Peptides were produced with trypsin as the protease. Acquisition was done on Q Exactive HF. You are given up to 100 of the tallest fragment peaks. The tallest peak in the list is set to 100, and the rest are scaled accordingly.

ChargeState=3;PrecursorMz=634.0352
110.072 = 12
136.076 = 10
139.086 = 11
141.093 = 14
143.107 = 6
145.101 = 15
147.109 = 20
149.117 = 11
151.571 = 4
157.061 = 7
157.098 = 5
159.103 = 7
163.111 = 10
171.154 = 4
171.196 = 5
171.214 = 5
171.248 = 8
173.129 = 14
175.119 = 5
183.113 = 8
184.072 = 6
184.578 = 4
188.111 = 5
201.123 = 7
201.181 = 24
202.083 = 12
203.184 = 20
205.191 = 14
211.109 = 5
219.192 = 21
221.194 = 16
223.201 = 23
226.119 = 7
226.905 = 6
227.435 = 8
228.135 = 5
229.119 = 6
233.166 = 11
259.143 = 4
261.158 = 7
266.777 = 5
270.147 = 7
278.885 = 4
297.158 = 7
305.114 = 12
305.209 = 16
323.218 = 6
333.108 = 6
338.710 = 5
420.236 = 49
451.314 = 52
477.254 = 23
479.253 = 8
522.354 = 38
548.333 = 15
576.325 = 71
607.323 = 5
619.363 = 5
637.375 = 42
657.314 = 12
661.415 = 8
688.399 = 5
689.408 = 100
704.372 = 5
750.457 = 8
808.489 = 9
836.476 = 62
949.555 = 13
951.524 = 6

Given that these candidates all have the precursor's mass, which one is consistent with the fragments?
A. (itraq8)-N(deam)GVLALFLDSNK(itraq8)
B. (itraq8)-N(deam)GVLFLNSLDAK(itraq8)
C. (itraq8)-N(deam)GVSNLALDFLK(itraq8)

B, peptide (itraq8)-N(deam)GVLFLNSLDAK(itraq8).

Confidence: secure
Fragment annotation:
- 689.41: b4
- 576.33: b3
- 836.48: b5
- 451.31: y1
- 420.24: b1
- 637.38: y3
- 522.35: y2
- 477.25: b2
- 305.21: cleaved tag
- 548.33: a3
- 173.13: int(SL-CO)
- 949.56: b6
- 661.42: a4
- 750.46: y4
- 183.11: int(SL-H2O)
- 201.12: int(SL)
- 261.16: int(LF)
- 951.52: y6
- 619.36: y3-H2O